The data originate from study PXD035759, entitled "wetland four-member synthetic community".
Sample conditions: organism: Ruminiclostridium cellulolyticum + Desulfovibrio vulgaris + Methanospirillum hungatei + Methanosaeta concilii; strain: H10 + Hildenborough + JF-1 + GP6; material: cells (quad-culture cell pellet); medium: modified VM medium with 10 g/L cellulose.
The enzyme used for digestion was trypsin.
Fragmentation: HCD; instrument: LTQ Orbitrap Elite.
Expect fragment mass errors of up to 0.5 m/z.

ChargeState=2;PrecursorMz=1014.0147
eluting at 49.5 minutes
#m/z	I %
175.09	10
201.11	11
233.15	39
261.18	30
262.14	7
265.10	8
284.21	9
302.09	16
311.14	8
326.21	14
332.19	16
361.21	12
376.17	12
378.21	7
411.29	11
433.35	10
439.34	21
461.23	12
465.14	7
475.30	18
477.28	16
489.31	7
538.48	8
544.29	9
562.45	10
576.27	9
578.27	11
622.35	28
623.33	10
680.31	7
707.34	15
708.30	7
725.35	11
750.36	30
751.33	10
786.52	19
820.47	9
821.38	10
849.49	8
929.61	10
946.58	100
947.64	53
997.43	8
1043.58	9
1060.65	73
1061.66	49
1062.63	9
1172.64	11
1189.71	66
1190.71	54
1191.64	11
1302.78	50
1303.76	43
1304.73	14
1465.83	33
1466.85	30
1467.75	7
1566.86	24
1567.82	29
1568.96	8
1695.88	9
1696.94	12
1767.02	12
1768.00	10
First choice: FIAETYLENPVQFNSVR (prob. 99%)
Molecular formula: C93H139N23O28; Calculated mass: 2026.0160 Da; Share of listed intensity explained: 78%; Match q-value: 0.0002; Protein match: Purine nucleoside phosphorylase DeoD-type (deoD, B8I1N4); Protein's organism: Ruminiclostridium cellulolyticum; Observed mass: 2026.015 Da; Stretches of unproven order: F1-I2, S15-V16
Matched peaks: 175.09 (y1); 233.15 (a2); 261.18 (b2); 332.19 (b3); 361.21 (y3); 433.35 (a4); 461.23 (b4); 475.30 (y4); 544.29 (b5-H2O); 562.45 (b5); 622.35 (y5); 623.33 (y5 M+1); 707.34 (b6-H2O); 708.30 (b6-H2O M+1); 725.35 (b6); 750.36 (y6); 751.33 (y6 M+1); 820.47 (b7-H2O); 849.49 (y7); 929.61 (y8-NH3); 946.58 (y8); 947.64 (y8 M+1); 1043.58 (y9-NH3); 1060.65 (y9); 1061.66 (y9 M+1); 1172.64 (y10-NH3); 1189.71 (y10); 1190.71 (y10 M+1); 1302.78 (y11); 1303.76 (y11 M+1); 1465.83 (y12); 1466.85 (y12 M+1); 1566.86 (y13); 1567.82 (y13 M+1); 1695.88 (y14); 1696.94 (y14 M+1); 1767.02 (y15); 1768.00 (y15 M+1)